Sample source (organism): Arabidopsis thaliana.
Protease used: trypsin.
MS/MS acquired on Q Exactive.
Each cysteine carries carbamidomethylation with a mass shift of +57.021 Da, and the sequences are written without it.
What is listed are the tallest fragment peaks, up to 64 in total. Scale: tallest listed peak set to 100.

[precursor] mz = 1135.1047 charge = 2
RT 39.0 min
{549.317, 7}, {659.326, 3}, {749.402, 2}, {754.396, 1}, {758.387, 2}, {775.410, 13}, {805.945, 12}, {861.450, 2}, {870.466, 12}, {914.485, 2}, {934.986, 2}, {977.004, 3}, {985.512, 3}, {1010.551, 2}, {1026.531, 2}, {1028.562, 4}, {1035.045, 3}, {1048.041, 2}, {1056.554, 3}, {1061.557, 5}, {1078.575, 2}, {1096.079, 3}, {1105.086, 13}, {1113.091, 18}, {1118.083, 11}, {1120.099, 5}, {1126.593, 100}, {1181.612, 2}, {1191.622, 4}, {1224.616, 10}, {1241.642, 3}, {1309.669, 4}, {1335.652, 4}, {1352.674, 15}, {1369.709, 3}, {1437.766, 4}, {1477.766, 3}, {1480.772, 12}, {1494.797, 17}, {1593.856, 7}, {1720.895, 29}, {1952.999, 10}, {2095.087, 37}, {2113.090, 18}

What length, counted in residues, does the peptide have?
A total of 18 residues.

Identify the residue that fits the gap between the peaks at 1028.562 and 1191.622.
The observed gap, 163.060, agrees with the residue mass of tyrosine (Y), 163.063.

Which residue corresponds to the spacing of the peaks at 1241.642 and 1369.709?
That is a gap of 128.067, so it matches glutamine (Q) (residue mass 128.059).

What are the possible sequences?
SLVTEELKQYFRPEFLNR (0.99)

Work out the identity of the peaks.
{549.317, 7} y4, {659.326, 3} b6, {749.402, 2} y11²⁺, {754.396, 1} b7-H2O, {758.387, 2} y6-NH3, {775.410, 13} y6, {805.945, 12} y12²⁺, {861.450, 2} n/a, {870.466, 12} y13²⁺, {914.485, 2} y7-NH3, {934.986, 2} y14²⁺, {977.004, 3} y15-NH3²⁺, {985.512, 3} y15²⁺, {1010.551, 2} b9-H2O, {1026.531, 2} y16-NH3²⁺, {1028.562, 4} b9, {1035.045, 3} y16²⁺, {1048.041, 2} b17²⁺, {1056.554, 3} n/a, {1061.557, 5} y8-NH3, {1078.575, 2} y8, {1096.079, 3} n/a, {1105.086, 13} n/a, {1113.091, 18} n/a, {1118.083, 11} n/a, {1120.099, 5} n/a, {1126.593, 100} prec-NH3²⁺, {1181.612, 2} n/a, {1191.622, 4} b10, {1224.616, 10} y9-NH3, {1241.642, 3} y9, {1309.669, 4} n/a, {1335.652, 4} n/a, {1352.674, 15} y10-NH3, {1369.709, 3} y10, {1437.766, 4} n/a, {1477.766, 3} b12-NH3, {1480.772, 12} y11-NH3, {1494.797, 17} b12, {1593.856, 7} y12-NH3, {1720.895, 29} b14, {1952.999, 10} y15-NH3, {2095.087, 37} b17, {2113.090, 18} n/a

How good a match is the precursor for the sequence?
The calculated value is m/z 1135.1024, and the resulting error is +2.0 ppm.

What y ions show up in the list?
y4, y6, y8, y9, y10, y11, y12, y13, y14, y15 and y16.